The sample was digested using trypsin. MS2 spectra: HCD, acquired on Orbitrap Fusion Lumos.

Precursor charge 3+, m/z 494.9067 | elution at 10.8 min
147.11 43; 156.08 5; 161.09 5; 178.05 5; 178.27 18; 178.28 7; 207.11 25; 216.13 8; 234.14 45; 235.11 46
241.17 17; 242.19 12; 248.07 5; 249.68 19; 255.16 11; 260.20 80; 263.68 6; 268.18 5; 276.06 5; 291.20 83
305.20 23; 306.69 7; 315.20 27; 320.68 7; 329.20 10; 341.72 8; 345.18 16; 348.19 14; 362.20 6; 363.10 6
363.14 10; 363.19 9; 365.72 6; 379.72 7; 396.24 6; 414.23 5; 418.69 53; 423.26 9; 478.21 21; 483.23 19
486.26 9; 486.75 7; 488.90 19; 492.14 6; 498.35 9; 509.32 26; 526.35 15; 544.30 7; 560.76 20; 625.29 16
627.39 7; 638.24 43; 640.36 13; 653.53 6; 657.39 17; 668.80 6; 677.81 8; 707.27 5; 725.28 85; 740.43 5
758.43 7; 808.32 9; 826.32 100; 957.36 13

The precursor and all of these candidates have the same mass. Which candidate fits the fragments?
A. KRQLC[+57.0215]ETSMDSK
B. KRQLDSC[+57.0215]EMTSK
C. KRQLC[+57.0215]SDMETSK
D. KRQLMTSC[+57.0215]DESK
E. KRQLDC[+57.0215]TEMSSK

D. Looking at matched b and y ions, we get 8 for A, 8 for B, 8 for C, 19 for D and 9 for E.

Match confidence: almost certain, 99%
Labelled peaks: 147.11 is y1 | 216.13 is y2-H2O | 234.14 is y2 | 248.07 is SC[+57.0215] internal | 255.16 is b4-NH3²⁺ | 263.68 is b4²⁺ | 268.18 is b2-NH3 | 276.06 is C[+57.0215]D internal | 320.68 is b5-NH3²⁺ | 329.20 is b5²⁺ | 345.18 is y3-H2O | 363.10 is SC[+57.0215]D internal | 363.14 is y6²⁺ | 363.19 is y3 | 379.72 is b6²⁺ | 396.24 is b3-NH3 | 414.23 is b7-H2O²⁺ | 478.21 is y4 | 488.90 is parent-H2O³⁺ | 492.14 is SC[+57.0215]DE internal | 498.35 is a4 | 509.32 is b4-NH3 | 526.35 is b4 | 560.76 is b9²⁺ | 625.29 is b10²⁺ | 638.24 is y5 | 640.36 is b5-NH3 | 657.39 is b5 | 668.80 is b11²⁺ | 677.81 is y11²⁺ | 707.27 is y6-H2O | 725.28 is y6 | 740.43 is b6-H2O | 758.43 is b6 | 808.32 is y7-H2O | 826.32 is y7 | 957.36 is y8